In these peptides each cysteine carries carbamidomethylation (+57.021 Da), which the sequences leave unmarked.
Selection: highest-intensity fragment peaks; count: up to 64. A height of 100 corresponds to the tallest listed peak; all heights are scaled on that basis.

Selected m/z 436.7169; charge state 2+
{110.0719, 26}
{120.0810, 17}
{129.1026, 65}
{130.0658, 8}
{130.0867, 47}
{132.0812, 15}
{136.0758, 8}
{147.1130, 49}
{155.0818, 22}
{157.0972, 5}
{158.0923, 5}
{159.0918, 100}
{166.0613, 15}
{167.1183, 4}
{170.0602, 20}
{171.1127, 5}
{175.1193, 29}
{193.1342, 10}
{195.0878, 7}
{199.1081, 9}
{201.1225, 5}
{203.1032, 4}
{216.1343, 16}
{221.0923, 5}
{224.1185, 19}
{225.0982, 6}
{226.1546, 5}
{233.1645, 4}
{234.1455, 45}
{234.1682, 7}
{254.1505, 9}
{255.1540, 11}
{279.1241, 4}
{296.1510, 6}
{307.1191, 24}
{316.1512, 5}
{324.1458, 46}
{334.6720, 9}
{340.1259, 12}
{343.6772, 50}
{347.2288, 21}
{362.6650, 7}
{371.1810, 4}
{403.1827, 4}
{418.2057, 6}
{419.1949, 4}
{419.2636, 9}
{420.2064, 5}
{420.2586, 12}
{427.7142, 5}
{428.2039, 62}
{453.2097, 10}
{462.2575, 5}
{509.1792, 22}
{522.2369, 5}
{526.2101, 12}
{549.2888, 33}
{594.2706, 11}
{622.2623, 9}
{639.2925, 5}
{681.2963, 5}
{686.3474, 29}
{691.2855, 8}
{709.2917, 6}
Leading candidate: WHSDISK
Confidence in the match: 99%
Molecular formula: C39H57N11O12 | Error: +0.5 ppm | Backbone bonds with an ion: 6 of 6 | Measured neutral mass: 871.419 Da | Specificity: one end was not made by the enzyme | Residues the ladder does not order: none
Assignments:
{110.0719, 26} imm H
{120.0810, 17} unassigned
{129.1026, 65} y1-H2O
{130.0658, 8} unassigned
{130.0867, 47} y1-NH3
{132.0812, 15} unassigned
{136.0758, 8} unassigned
{147.1130, 49} y1
{155.0818, 22} unassigned
{157.0972, 5} unassigned
{158.0923, 5} unassigned
{159.0918, 100} imm W
{166.0613, 15} unassigned
{167.1183, 4} unassigned
{170.0602, 20} unassigned
{171.1127, 5} unassigned
{175.1193, 29} unassigned
{193.1342, 10} unassigned
{195.0878, 7} unassigned
{199.1081, 9} unassigned
{201.1225, 5} internal-IS
{203.1032, 4} unassigned
{216.1343, 16} y2-H2O
{221.0923, 5} unassigned
{224.1185, 19} unassigned
{225.0982, 6} internal-HS
{226.1546, 5} unassigned
{233.1645, 4} unassigned
{234.1455, 45} y2
{234.1682, 7} unassigned
{254.1505, 9} unassigned
{255.1540, 11} unassigned
{279.1241, 4} unassigned
{296.1510, 6} a2
{307.1191, 24} unassigned
{316.1512, 5} internal-SDI
{324.1458, 46} b2
{334.6720, 9} y6-H2O++
{340.1259, 12} internal-HSD
{343.6772, 50} y6++
{347.2288, 21} y3
{362.6650, 7} unassigned
{371.1810, 4} unassigned
{403.1827, 4} internal-SDIS
{418.2057, 6} unassigned
{419.1949, 4} unassigned
{419.2636, 9} unassigned
{420.2064, 5} unassigned
{420.2586, 12} unassigned
{427.7142, 5} precursor-H2O++
{428.2039, 62} precursor-NH3++
{453.2097, 10} internal-HSDI
{462.2575, 5} y4
{509.1792, 22} unassigned
{522.2369, 5} unassigned
{526.2101, 12} b4
{549.2888, 33} y5
{594.2706, 11} unassigned
{622.2623, 9} unassigned
{639.2925, 5} b5
{681.2963, 5} unassigned
{686.3474, 29} y6
{691.2855, 8} unassigned
{709.2917, 6} unassigned

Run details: Protein cleavage by trypsin. Fragmentation: HCD; instrument: Q Exactive HF.